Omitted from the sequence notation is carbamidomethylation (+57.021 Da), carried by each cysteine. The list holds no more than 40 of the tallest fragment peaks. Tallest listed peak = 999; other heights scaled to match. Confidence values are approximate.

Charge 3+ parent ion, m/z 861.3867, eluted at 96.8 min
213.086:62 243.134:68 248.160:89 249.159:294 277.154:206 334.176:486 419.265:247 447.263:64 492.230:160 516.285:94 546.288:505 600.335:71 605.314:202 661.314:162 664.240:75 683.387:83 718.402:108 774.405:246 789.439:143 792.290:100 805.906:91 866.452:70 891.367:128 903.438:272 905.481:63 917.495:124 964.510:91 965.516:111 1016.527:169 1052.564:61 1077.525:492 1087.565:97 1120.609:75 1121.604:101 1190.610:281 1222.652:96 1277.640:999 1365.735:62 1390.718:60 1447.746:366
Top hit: M(ox)SDWQGAVDSCLEALEIDPSNTK [strong]
Molecular formula: C107H168N28O42S2
Matched intensity: 24%
Bond coverage: 9 of 22
Species: Bos taurus
Precursor neutral mass: 2581.138 Da
Annotation: y2 248.16, y5 546.29, y6 661.31, b5 664.24, y7 774.41, b8 891.37, y8 903.44, y9 1016.53, y10 1087.57

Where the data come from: Sample origin: Bos taurus. Sample conditions: material: hypothalamic arcuate nucleus. Protease for the digest: trypsin. These are HCD spectra acquired on Q Exactive HF.